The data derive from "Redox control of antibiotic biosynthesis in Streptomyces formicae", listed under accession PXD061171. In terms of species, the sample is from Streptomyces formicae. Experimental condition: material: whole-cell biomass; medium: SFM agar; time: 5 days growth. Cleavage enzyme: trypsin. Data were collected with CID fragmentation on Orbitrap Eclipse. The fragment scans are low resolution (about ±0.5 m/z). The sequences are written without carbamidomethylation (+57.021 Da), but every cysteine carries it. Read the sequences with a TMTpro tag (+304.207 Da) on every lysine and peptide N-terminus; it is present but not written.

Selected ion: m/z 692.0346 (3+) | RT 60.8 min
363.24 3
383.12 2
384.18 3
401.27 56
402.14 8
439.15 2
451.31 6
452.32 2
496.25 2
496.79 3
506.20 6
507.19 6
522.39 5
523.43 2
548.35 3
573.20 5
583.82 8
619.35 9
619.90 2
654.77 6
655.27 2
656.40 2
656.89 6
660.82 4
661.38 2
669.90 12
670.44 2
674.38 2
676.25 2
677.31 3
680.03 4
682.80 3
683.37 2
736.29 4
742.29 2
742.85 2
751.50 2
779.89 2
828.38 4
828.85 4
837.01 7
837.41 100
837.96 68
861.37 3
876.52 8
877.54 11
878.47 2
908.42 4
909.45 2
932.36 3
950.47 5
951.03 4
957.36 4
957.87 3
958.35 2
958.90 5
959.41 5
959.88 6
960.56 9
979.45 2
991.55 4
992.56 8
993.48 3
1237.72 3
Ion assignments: 837.41: y7; 401.27: y3; 669.90: b10++; 619.35: b9++; 583.82: b8++; 402.14: y3 M+1; 573.20: y5; 950.47: b15++; 736.29: y6; 908.42: y8; 384.18: y3-NH3; 1237.72: b9; 779.89: b12++; 909.45: y8 M+1; 979.45: y9
Matches: {"RIVFSSTAATYGDPER": "99%"}
Modifications: only the fixed ones | Molecular formula: C85[13C]7H145N23[15N]2O29 | Theoretical neutral mass: 2073.0816 Da | Precursor error: +0.2 ppm | Backbone bonds with an ion: 8 of 15 | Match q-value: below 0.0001 | From protein: UDP-glucose 4-epimerase (KY5_0697c, A0A291Q2J6) | Residues: 109-124 | Precursor neutral mass: 2073.082 Da | Order not shown by the fragments: R1-T7, P14-E15